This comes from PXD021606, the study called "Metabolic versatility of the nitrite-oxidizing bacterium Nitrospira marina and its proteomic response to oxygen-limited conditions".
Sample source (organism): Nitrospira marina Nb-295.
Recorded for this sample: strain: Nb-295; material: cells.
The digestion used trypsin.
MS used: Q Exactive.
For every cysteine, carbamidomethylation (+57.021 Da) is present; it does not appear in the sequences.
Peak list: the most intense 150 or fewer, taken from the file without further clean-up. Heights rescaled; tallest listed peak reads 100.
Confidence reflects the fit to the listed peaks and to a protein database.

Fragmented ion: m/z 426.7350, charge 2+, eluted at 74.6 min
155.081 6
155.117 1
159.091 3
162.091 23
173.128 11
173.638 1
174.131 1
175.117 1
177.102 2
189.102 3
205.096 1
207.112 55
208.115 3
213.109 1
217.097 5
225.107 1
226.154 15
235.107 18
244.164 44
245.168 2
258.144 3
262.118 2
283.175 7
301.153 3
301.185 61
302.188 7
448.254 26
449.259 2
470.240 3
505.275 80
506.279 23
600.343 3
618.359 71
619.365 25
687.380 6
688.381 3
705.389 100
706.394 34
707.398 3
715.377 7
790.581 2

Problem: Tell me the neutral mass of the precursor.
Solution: Applying (m/z − 1.00728) × 2 yields 851.455 Da.

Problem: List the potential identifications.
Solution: FSLGFGPK [99%]

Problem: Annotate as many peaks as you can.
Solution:
244.16 y2 +PK
301.19 y3 +G
448.25 y4 +F
505.28 y5 +G
618.36 y6 +L
705.39 y7 +S
235.11 b2 +FS
226.15 y2-H2O
283.18 y3-H2O
687.38 y7-H2O
217.10 b2-H2O
207.11 a2
155.08 int. GP
177.10 int. GF-CO
205.10 int. GF
258.14 int. SLG
262.12 int. GFG
208.12 a2+i
245.17 y2+i
302.19 y3+i
449.26 y4+i
506.28 y5+i
619.37 y6+i
688.38 y7-H2O+i
706.39 y7+i
707.40 y7+2i

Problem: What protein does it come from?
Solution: Zinc metalloprotease (ecfE, A0A0K2GA62, Nitrospira moscoviensis), residues 51 to 58 (other genes whose proteins hold it: 2).